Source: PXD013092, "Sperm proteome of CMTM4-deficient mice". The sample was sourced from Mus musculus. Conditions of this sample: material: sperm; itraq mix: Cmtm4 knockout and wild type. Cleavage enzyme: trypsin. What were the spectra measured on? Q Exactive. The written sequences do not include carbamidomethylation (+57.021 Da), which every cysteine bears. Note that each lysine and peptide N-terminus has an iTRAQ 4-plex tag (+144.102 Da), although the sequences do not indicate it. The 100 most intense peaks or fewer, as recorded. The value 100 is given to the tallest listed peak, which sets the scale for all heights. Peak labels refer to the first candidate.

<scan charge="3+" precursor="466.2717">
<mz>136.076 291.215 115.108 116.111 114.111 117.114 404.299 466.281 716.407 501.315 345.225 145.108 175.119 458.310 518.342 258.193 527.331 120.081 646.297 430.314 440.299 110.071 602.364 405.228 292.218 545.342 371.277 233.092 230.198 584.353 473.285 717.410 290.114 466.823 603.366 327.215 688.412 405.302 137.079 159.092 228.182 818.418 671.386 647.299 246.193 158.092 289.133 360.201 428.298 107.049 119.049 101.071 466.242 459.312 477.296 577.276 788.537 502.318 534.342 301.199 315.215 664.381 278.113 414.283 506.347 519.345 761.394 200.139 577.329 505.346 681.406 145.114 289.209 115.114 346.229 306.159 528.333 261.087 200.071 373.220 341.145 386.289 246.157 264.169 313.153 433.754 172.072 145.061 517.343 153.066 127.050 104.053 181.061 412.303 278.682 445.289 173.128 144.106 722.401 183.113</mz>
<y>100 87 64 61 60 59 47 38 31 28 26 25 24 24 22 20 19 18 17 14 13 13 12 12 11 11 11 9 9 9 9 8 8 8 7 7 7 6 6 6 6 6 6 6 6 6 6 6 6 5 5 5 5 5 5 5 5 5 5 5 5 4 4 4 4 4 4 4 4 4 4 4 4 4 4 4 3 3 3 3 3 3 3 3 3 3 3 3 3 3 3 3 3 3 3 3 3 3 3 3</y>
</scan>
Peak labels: reporter ion 114.111; reporter ion 115.108; reporter ion 115.114; reporter ion 116.111; reporter ion 117.114; int(SG-H2O) 127.050; imm(Y) 136.076; imm(Y) isotope 137.079; int(SG) 145.061; whole tag 145.108; int(GN) 172.072; a1+ 230.198; b1+ 258.193; int(NY) 278.113; y1+ 291.215; y1+ isotope 292.218; b2-H2O+ 327.215; b2+ 345.225; b2+ isotope 346.229; y2-H2O+ 386.289; y2+ 404.299; y2+ isotope 405.302; a3+ 430.314; b3-H2O+ 440.299; b3+ 458.310; b3+ isotope 459.312; y3-NH3+ 501.315; y3-NH3+ isotope 502.318; a4+ 517.343; y3+ 518.342; y3+ isotope 519.345; b4-H2O+ 527.331; b4-H2O+ isotope 528.333; b4+ 545.342; b5-H2O+ 584.353; b5+ 602.364; b5+ isotope 603.366; y4-NH3+ 664.381; y4+ 681.406; a6+ 688.412; b6+ 716.407; b6+ isotope 717.410
Peptide candidates:
  LSISGNYNLK [0.99]
Modifications: only the fixed ones; Chemical formula: C57[13C]6H105N15[15N]2O18; Precursor mass error: -2.3 ppm; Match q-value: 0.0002; Taxon: Mus musculus; Observed mass: 1395.793 Da; Stretches of unproven order: none